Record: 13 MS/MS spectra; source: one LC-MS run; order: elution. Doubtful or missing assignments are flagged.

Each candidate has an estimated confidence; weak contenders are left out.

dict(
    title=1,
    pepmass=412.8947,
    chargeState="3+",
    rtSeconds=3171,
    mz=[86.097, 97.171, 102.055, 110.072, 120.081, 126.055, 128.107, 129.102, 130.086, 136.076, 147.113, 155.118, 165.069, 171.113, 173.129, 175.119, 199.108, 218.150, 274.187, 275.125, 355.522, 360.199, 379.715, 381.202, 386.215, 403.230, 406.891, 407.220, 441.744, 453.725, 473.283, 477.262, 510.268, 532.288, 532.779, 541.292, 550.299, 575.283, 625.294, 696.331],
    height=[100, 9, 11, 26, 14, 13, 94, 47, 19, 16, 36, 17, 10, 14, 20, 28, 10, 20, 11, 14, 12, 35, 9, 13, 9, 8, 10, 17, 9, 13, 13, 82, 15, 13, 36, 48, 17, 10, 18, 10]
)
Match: (ac)-LQAEREHLAK
Probability correct: 90%
Fragment assignments: Imm-L/I = 86.097; Imm-E = 102.055; Imm-H = 110.072; a1 = 128.107; y1-H2O = 129.102; y1-NH3 = 130.086; y1 = 147.113; y2 = 218.150; precursor-H2O+++ = 406.891; precursor-NH3+++ = 407.220; y7++ = 441.744; b7++ = 453.725; y8++ = 477.262; b8++ = 510.268; y9-H2O++ = 532.288; y9-NH3++ = 532.779; y9++ = 541.292

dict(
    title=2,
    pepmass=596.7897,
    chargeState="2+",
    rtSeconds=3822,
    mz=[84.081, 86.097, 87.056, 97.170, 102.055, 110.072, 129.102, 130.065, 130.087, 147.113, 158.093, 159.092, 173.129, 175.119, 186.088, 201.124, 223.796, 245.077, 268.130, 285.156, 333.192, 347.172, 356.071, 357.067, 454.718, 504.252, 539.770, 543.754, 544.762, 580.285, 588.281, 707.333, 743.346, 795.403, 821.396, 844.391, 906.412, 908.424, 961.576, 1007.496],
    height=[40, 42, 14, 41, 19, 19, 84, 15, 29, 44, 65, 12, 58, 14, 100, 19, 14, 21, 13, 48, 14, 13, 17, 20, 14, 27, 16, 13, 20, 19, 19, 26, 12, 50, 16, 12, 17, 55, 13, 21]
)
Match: NAVSHAYTW(ox)K
Probability correct: 75%
Alternative assignments: none of these - 25%
Fragment assignments: Imm-K-NH3 = 84.081; a1 = 87.056; Imm-H = 110.072; y1-H2O = 129.102; y1-NH3 = 130.087; y1 = 147.113; a2 = 158.093; Imm-W = 159.092; b2 = 186.088; b3-NH3 = 268.130; b3 = 285.156; y7++ = 454.718; y8++ = 504.252; y9++ = 539.770; b6 = 580.285; precursor-NH3++ = 588.281; b7 = 743.346; y6 = 821.396; b8 = 844.391; y7 = 908.424; y8 = 1007.496

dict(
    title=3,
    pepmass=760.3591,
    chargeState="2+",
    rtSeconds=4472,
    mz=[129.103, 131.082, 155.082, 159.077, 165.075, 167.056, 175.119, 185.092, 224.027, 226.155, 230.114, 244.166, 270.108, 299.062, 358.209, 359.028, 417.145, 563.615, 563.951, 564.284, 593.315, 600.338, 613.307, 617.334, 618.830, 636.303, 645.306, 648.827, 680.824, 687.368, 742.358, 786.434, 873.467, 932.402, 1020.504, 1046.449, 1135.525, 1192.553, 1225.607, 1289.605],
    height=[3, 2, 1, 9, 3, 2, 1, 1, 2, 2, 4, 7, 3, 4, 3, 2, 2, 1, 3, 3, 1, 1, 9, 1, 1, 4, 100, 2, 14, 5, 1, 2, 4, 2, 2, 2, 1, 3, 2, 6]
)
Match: SAAPGDM(ox)SVSLENPK isolated at M+1
Probability correct: 99%
Fragment assignments: y1-H2O = 129.103; a2 = 131.082; internal PG = 155.082; b2 = 159.077; y2-H2O = 226.155; b3 = 230.114; y2 = 244.166; internal PGD = 270.108; y3 = 358.209; internal PGDM(ox) = 417.145; y5 = 600.338; y12-CH4SO++ = 613.307; y12-H2O++ = 636.303; y12++ = 645.306; y13-CH4SO++ = 648.827; y13++ = 680.824; y6 = 687.368; y7 = 786.434; y8 = 873.467; y9 = 1020.504; y10 = 1135.525; y11 = 1192.553; y12-CH4SO = 1225.607; y12 = 1289.605

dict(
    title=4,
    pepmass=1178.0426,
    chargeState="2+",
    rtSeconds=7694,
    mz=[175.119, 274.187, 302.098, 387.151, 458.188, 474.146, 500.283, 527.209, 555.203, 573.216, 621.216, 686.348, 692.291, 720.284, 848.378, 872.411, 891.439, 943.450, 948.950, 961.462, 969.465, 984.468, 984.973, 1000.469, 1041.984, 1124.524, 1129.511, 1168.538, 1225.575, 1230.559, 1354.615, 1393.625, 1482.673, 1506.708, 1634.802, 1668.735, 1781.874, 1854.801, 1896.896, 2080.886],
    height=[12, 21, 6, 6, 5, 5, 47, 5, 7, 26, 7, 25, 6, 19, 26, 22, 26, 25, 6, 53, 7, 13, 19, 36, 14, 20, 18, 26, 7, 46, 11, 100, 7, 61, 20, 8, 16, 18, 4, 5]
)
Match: VGDDADFKIYTEGAGEGEPEVR isolated at M+1
Probability correct: 99%
Fragment assignments: y1 = 175.119; y2 = 274.187; internal DDA = 302.098; b4 = 387.151; b5 = 458.188; y4 = 500.283; b6-H2O = 555.203; b6 = 573.216; y6 = 686.348; a7 = 692.291; b7 = 720.284; b8 = 848.378; y8 = 872.411; y16++ = 891.439; y9 = 943.450; y17++ = 948.950; b9 = 961.462; y18++ = 984.468; y18++ 13C = 984.973; y10 = 1000.469; y19++ = 1041.984; b10 = 1124.524; y11 = 1129.511; precursor-H2O++ = 1168.538; b11 = 1225.575; y12 = 1230.559; b12 = 1354.615; y13 = 1393.625; b14 = 1482.673; y14 = 1506.708; y15 = 1634.802; b16 = 1668.735; y16 = 1781.874; b18 = 1854.801; y17 = 1896.896; b20 = 2080.886

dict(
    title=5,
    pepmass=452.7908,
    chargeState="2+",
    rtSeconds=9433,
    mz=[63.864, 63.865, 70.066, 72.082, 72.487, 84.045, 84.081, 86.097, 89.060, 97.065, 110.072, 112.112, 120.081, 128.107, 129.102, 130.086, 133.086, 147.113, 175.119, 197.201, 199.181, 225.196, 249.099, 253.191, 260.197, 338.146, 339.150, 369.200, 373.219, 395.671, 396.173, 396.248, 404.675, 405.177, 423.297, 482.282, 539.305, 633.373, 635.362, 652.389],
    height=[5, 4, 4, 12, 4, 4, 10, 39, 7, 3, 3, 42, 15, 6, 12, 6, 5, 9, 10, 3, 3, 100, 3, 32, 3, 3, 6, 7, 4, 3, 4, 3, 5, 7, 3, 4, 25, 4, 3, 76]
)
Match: (+26)-LILGIGHR
Probability correct: 55%
Alternative assignments: none of these - 45%
Fragment assignments: Imm-L/I = 86.097; Imm-H = 110.072; a1 = 112.112; y1 = 175.119; a2 = 225.196; b2 = 253.191; y3 = 369.200; b4 = 423.297; y4 = 482.282; y5 = 539.305; y6-NH3 = 635.362; y6 = 652.389

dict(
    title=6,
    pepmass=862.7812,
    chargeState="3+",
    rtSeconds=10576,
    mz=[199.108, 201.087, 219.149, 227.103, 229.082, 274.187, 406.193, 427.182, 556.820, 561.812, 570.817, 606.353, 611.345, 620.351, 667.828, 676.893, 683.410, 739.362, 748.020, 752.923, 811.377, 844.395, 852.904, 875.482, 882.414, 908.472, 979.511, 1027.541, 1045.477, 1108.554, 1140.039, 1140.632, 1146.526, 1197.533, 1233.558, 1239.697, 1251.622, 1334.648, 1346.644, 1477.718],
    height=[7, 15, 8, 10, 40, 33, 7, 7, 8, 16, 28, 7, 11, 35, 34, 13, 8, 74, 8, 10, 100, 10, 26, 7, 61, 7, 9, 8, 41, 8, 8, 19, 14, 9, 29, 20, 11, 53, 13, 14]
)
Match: VGGETIKSPGTLVISTYAPC(nem)PDVR isolated at M+1
Probability correct: 90%
Fragment assignments: y2 = 274.187; y6++ = 406.193; b12-H2O++ = 561.812; b12++ = 570.817; b13-H2O++ = 611.345; b13++ = 620.351; b14++ = 676.893; y6 = 811.377; y7 = 882.414; b11 = 1027.541; y8 = 1045.477; b12 = 1140.632; y9 = 1146.526; y10 = 1233.558; b13 = 1239.697; y11 = 1346.644

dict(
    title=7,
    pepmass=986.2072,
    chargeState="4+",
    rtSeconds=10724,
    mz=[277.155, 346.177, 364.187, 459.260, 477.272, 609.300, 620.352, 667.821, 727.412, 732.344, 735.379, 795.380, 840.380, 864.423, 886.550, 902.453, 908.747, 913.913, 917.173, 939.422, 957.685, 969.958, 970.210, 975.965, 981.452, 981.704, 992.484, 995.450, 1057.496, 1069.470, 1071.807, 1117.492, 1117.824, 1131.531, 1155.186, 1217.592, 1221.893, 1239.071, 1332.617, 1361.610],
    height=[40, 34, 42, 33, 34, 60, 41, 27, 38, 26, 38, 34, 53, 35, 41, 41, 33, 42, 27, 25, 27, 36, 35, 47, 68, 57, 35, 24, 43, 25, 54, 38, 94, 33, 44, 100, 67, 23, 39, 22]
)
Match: LYSIIHPEEHDESEFYM(ox)TLEKDPQQEDFLQGR isolated at M+2
Probability correct: 99%
Fragment assignments: b2 = 277.155; b3-H2O = 346.177; b3 = 364.187; b4-H2O = 459.260; b4 = 477.272; y10++ = 609.300; y5 = 620.352; b11++ = 667.821; b6 = 727.412; b12++ = 732.344; y6 = 735.379; y13++ = 795.380; b14++ = 840.380; y7 = 864.423; y15++ = 902.453; b15++ = 913.913; y16++ = 975.965; precursor-NH3++++ = 981.452; precursor-NH3++++ 13C = 981.704; y8 = 992.484; b16++ = 995.450; y17++ = 1057.496; y26+++ = 1071.807; y27+++ = 1117.492; y27+++ 13C = 1117.824; y28+++ = 1155.186; y10 = 1217.592; y30+++ = 1221.893; y20++ = 1239.071; y11 = 1332.617

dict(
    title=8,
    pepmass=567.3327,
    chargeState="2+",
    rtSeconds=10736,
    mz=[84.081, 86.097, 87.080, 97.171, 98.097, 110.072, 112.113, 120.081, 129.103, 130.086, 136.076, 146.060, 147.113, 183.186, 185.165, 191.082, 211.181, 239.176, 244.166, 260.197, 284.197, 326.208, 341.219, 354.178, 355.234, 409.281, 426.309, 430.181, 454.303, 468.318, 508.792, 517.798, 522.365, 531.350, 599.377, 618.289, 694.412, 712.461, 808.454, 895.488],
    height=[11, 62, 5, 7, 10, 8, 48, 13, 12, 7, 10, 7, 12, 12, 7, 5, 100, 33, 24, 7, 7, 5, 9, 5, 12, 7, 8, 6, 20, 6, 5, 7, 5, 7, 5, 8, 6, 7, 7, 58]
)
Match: (+26)-VLSNYASIIK
Probability correct: 70%
Alternative assignments: none of these - 30%
Fragment assignments: Imm-K-NH3 = 84.081; Imm-L/I = 86.097; a1 = 98.097; y1-H2O = 129.103; y1-NH3 = 130.086; Imm-Y = 136.076; y1 = 147.113; a2 = 211.181; b2 = 239.176; y2 = 260.197; b3 = 326.208; y5 = 531.350; y6 = 694.412; y7 = 808.454; y8 = 895.488

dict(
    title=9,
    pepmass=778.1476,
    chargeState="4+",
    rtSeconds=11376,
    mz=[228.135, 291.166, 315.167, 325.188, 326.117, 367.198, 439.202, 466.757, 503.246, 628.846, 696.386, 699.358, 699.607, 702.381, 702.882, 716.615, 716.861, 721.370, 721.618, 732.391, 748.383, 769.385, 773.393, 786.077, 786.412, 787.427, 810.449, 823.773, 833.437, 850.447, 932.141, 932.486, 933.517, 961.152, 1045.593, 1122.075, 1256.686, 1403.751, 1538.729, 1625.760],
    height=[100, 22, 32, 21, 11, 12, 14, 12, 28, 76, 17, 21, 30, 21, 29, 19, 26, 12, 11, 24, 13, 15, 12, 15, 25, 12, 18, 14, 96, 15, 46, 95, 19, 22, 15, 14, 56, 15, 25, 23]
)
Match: LNSPC(nem)LLVTNHDSSVFPNLVTTKPDGSK isolated at M+1
Probability correct: 99%
Fragment assignments: b2 = 228.135; y3 = 291.166; b3 = 315.167; internal PNL = 325.188; internal PC(nem) = 326.117; internal PC(nem)L = 439.202; y9++ = 466.757; y5 = 503.246; y12++ = 628.846; y25++++ = 699.358; y25++++ 13C = 699.607; y13++ = 702.381; y13++ 13C = 702.882; y7 = 732.391; y21+++ = 748.383; precursor-H2O++++ = 773.393; y22+++ = 786.077; y22+++ 13C = 786.412; y23+++ = 823.773; y8 = 833.437; y25+++ = 932.141; y26+++ = 961.152; y10 = 1045.593; y21++ = 1122.075; y12 = 1256.686; y13 = 1403.751

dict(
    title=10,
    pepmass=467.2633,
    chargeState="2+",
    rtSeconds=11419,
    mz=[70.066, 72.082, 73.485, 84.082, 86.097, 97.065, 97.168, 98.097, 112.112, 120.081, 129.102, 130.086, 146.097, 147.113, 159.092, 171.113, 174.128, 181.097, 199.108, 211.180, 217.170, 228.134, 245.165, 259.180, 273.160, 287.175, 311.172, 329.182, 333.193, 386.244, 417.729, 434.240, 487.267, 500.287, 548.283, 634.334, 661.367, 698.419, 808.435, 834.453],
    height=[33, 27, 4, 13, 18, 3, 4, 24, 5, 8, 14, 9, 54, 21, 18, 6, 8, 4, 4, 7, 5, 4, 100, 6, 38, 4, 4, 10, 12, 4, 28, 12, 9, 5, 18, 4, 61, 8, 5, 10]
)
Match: (+26)-VFLNTWK
Probability correct: 75%
Alternative assignments: none of these - 25%
Fragment assignments: Imm-V = 72.082; Imm-K-NH3 = 84.082; Imm-L/I = 86.097; a1 = 98.097; Imm-F = 120.081; y1-H2O = 129.102; y1-NH3 = 130.086; y1 = 147.113; Imm-W = 159.092; internal LN = 228.134; a2 = 245.165; b2 = 273.160; internal LNT-H2O = 311.172; internal LNT = 329.182; y2 = 333.193; b3 = 386.244; y3 = 434.240; b4 = 500.287; y4 = 548.283; y5 = 661.367; y6 = 808.435

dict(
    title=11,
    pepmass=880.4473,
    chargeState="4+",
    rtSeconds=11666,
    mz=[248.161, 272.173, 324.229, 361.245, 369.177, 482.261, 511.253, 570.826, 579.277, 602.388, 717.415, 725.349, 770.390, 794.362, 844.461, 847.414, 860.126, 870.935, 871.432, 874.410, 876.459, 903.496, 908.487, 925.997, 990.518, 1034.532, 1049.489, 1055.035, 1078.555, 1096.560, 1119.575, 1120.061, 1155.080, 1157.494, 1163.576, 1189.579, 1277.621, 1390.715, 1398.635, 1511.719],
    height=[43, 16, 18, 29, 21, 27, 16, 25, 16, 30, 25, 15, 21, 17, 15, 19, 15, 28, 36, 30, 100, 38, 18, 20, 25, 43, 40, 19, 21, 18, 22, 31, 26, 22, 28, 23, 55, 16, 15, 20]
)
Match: VGEATTHVLSTIAEEEVPENRDLHDM(ox)LLALAK isolated at M+1
Probability correct: 90%
Fragment assignments: y10++ = 570.826; y20+++ = 770.390; y15-CH4SO++ = 844.461; y15++ = 876.459; b9 = 908.487; y16++ = 925.997; y17++ = 990.518; y18++ = 1055.035; b11-H2O = 1078.555; b11 = 1096.560; y20++ = 1155.080; b22++ = 1189.579

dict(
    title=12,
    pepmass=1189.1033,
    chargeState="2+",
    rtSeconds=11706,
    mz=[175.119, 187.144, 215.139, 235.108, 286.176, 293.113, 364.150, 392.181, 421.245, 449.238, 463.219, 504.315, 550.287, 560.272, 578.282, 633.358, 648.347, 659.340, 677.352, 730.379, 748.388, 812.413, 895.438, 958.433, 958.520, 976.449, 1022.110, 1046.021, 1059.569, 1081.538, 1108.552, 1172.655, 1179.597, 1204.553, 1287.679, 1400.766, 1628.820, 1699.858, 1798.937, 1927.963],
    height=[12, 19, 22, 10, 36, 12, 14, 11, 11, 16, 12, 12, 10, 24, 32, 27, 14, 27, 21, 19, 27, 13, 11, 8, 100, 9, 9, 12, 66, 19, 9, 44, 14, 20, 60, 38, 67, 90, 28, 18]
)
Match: TLAYEVAC(nem)LDITPLDETQKK isolated at M+1
Probability correct: 99%
Fragment assignments: a2 = 187.144; b2 = 215.139; internal AY = 235.108; b3 = 286.176; internal YE = 293.113; internal AYE = 364.150; internal YEV = 392.181; a4 = 421.245; b4 = 449.238; internal AYEV = 463.219; y4 = 504.315; a5 = 550.287; b5-H2O = 560.272; b5 = 578.282; y5 = 633.358; b6-H2O = 659.340; b6 = 677.352; b7-H2O = 730.379; b7 = 748.388; b8-H2O = 958.433; y8 = 958.520; b8 = 976.449; y17++ = 1046.021; y9 = 1059.569; y18++ = 1081.538; y10 = 1172.655; precursor-H2O++ = 1179.597; b10 = 1204.553; y11 = 1287.679; y12 = 1400.766; b14 = 1628.820; y14 = 1699.858; y15 = 1798.937; y16 = 1927.963

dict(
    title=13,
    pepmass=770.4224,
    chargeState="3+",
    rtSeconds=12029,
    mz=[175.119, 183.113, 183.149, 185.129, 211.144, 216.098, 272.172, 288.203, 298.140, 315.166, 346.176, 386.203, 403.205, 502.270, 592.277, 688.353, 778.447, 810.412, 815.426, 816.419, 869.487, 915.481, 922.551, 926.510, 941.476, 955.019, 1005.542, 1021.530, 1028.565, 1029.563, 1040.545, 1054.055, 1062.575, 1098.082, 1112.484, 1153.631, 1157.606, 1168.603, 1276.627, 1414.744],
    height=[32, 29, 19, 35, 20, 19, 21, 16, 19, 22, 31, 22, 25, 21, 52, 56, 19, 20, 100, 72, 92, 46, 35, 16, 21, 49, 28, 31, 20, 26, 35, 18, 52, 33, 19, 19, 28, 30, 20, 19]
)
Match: LANTGNPIIEKEIVQWVNNR isolated at M+1
Probability correct: 99%
Fragment assignments: y1 = 175.119; internal PI-CO = 183.149; b2 = 185.129; internal PI = 211.144; internal NT = 216.098; y3 = 403.205; y4 = 502.270; y5 = 688.353; y6 = 816.419; y14++ = 869.487; y7 = 915.481; y15++ = 926.510; y16++ = 955.019; y17++ = 1005.542; y8 = 1028.565; y8 13C = 1029.563; y18-NH3++ = 1054.055; y19++ = 1098.082; y9 = 1157.606; y11 = 1414.744

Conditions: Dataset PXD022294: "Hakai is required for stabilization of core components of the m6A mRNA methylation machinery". Sample source (organism): Drosophila melanogaster. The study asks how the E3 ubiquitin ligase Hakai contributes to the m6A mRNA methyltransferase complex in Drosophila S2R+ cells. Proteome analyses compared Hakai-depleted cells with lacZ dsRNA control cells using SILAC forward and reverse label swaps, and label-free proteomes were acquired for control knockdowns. Sample conditions: strain: S2R+; material: cells; genotype: control knockdown (lacZ dsRNA). Digestion: trypsin. MS/MS on Q Exactive Plus, fragmentation by HCD.